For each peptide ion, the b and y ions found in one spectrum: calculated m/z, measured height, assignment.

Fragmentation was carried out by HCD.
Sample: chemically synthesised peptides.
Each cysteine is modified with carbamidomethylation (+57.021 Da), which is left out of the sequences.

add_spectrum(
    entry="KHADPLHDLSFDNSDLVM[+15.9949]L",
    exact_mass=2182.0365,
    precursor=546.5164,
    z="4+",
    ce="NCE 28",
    masses=[132.102, 557.786, 279.137, 688.833, 846.884, 631.320, 903.426, 745.855, 549.278, 514.270, 452.225, 378.206, 662.362, 526.583, 459.558, 372.193],
    heights=[100, 34, 30, 28, 18, 16, 16, 15, 14, 12, 9, 8, 7, 6, 4, 3],
    assignment=["y1", "b10^2", "y2", "b12^2", "b15^2", "b11^2", "b16^2", "b13^2", "b5", "b9^2", "b4", "y3", "b6", "b14^3", "b12^3", "b10^3"]
)

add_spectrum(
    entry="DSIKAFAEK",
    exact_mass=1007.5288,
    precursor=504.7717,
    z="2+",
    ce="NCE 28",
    masses=[693.393, 565.298, 447.258, 147.113, 403.742, 347.193, 347.200, 806.477, 494.261, 733.388, 862.430, 203.066, 515.282, 258.145, 276.155, 662.351, 316.150, 444.245, 893.509],
    heights=[100, 72, 53, 42, 26, 24, 24, 22, 22, 19, 17, 15, 14, 13, 12, 11, 4, 4, 2],
    assignment=["y6", "y5", "y8^2", "y1", "y7^2", "y3", "y6^2", "y7", "y4", "b7", "b8", "b2", "b5", "b5^2", "y2", "b6", "b3", "b4", "y8"]
)

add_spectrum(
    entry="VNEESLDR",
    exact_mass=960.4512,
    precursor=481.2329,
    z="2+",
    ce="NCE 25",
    masses=[748.347, 490.262, 214.119, 862.390, 619.305, 431.699, 343.161, 403.230, 290.146, 175.119, 374.677, 472.204, 559.236, 787.347, 245.635],
    heights=[100, 68, 53, 47, 45, 19, 15, 12, 10, 8, 2, 1, 1, 1, 1],
    assignment=["y6", "y4", "b2", "y7", "y5", "y7^2", "b3", "y3", "y2", "y1", "y6^2", "b4", "b5", "b7", "y4^2"]
)

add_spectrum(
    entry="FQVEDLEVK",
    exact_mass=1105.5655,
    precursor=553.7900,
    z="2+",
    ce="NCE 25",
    masses=[831.446, 276.134, 732.377, 375.203, 246.181, 603.335, 480.256, 488.308, 959.504, 147.113, 861.399, 504.245, 619.272, 416.227, 366.692],
    heights=[100, 62, 29, 7, 7, 7, 6, 4, 4, 3, 1, 1, 1, 1, 1],
    assignment=["y7", "b2", "y6", "b3", "y2", "y5", "y8^2", "y4", "y8", "y1", "b7", "b4", "b5", "y7^2", "y6^2"]
)

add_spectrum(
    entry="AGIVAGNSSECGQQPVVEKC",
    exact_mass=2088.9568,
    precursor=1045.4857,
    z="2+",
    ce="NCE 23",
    masses=[731.376, 436.186, 1359.596, 535.254, 1678.716, 307.143, 242.150, 875.380, 1749.753, 1420.620, 1204.545, 1507.652, 341.218, 1231.537, 1654.785, 1555.717, 924.914, 412.255, 1044.514, 859.434, 839.862, 1333.588, 1621.694, 1046.457, 886.427, 1783.828, 583.320, 469.277, 670.352, 981.456, 179.048, 757.384, 1103.479, 634.323, 987.493, 1456.649],
    heights=[100, 45, 39, 31, 26, 25, 22, 19, 19, 18, 17, 17, 17, 14, 13, 13, 13, 13, 12, 12, 10, 10, 9, 6, 6, 6, 5, 4, 4, 3, 2, 2, 2, 2, 2, 1],
    assignment=["y6", "y3", "b14", "y4", "y15", "y2", "b3", "y16^2", "y16", "y12", "y10", "y13", "b4", "b13", "b17", "b16", "y17^2", "b5", "y9", "y7", "y15^2", "y11", "y14", "b11", "b10", "b18", "b7", "b6", "b8", "y18^2", "y1", "b9", "b12", "y5", "y8", "b15"]
)

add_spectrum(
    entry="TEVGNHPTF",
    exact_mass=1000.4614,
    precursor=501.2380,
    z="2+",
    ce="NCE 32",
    masses=[231.098, 771.378, 672.310, 364.187, 166.086, 501.230, 501.246, 267.134, 900.421, 615.289, 638.289, 330.166, 386.193],
    heights=[100, 72, 42, 27, 13, 12, 12, 7, 5, 4, 3, 2, 2],
    assignment=["b2", "y7", "y6", "y3", "y1", "b5", "y4", "y2", "y8", "y5", "b6", "b3", "y7^2"]
)

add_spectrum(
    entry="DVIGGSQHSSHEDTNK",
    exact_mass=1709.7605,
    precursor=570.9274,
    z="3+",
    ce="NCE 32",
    masses=[692.298, 748.840, 215.103, 663.787, 917.396, 362.203, 1054.455, 261.156, 527.731, 477.230, 743.332, 830.364, 635.276, 606.273, 147.113, 675.289, 591.760, 328.187],
    heights=[100, 52, 36, 16, 12, 12, 8, 7, 6, 6, 5, 5, 5, 5, 4, 4, 3, 2],
    assignment=["y13^2", "y14^2", "b2", "y12^2", "y8", "y3", "y9", "y2", "y9^2", "y4", "y6", "y7", "y11^2", "y5", "y1", "b13^2", "y10^2", "b3"]
)